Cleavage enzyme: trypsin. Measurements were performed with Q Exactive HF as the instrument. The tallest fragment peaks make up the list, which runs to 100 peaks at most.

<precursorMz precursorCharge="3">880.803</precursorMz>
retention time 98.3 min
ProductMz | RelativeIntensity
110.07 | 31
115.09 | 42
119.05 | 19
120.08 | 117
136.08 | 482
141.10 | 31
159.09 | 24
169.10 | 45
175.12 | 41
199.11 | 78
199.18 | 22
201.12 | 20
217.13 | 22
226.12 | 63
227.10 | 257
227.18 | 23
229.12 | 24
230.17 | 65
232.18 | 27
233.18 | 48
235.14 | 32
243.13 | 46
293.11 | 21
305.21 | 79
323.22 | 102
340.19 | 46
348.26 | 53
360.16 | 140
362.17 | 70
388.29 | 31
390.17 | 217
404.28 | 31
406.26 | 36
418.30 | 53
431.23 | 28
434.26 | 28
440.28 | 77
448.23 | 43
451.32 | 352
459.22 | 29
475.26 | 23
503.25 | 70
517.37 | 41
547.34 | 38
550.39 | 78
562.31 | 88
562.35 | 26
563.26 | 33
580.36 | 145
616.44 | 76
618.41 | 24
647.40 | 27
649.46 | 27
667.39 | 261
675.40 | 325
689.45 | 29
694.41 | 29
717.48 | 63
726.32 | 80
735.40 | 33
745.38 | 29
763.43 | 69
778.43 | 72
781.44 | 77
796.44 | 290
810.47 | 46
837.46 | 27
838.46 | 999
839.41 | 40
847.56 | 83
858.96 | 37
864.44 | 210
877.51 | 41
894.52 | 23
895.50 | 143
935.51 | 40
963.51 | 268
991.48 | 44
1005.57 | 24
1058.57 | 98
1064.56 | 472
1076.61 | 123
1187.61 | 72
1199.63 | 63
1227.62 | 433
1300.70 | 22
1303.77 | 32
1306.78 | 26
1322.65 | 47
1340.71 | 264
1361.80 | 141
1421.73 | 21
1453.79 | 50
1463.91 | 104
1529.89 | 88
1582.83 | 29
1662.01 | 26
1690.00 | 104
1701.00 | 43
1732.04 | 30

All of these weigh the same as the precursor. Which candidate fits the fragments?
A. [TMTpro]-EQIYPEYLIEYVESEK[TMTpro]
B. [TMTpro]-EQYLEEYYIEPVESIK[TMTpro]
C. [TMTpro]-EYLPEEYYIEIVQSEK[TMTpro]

A = [TMTpro]-EQIYPEYLIEYVESEK[TMTpro]. The b and y ion matches total 18 for A, 6 for B and 5 for C.

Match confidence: almost certain, 99%
Assignments: 136.08 [Imm-Y], 199.11 [PE-CO internal], 199.18 [LI-CO internal], 201.12 [VE-CO internal], 227.10 [PE internal], 227.18 [LI internal], 229.12 [VE internal], 243.13 [IE internal], 293.11 [EY internal], 305.21 [tag ion], 390.17 [YPE internal], 406.26 [a1], 434.26 [b1], 451.32 [y1], 503.25 [IYPE internal], 562.31 [b2], 562.35 [y2-H2O], 580.36 [y2], 647.40 [a3], 667.39 [y3], 675.40 [b3], 745.38 [PEYLIE internal], 778.43 [y4-H2O], 796.44 [y4], 810.47 [a4], 838.46 [b4], 895.50 [y5], 935.51 [b5], 1058.57 [y6], 1064.56 [b6], 1187.61 [y7], 1199.63 [a7], 1227.62 [b7], 1300.70 [y8], 1340.71 [b8], 1453.79 [b9], 1582.83 [b10]